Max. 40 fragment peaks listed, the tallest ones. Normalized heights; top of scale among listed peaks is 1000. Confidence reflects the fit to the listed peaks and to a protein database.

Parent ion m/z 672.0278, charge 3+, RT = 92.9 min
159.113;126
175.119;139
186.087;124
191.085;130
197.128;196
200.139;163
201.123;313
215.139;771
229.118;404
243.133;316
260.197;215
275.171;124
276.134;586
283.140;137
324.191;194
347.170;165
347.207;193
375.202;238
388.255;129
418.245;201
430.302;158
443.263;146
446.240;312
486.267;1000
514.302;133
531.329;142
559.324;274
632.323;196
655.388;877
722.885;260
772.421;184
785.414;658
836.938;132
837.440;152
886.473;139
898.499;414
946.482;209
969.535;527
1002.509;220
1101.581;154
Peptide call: EIVEVSGAKVDINDDGIIK [high]
Calculated monoisotopic mass: 2013.0630 Da
Intensity explained: 26%
Bond coverage: 8 of 18
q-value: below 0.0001
Labelled peaks: a2 (215.14), b2 (243.13), y14 2+ (722.89), y9 (1002.51), y2 (260.20), b3-H2O (324.19), y15 2+ (772.42), y4 (430.30), y10 (1101.58), y16 2+ M+1 (837.44), y17 2+ (886.47), y16 2+ (836.94)

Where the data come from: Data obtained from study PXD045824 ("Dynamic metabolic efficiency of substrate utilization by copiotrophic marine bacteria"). Species listed for the study: Alteromonas macleodii and Ruegeria pomeroyi DSS-3. Sample conditions: strain: DSS-3; material: cells; medium: acetate. Protease used: trypsin. Analysis was carried out on Orbitrap Fusion.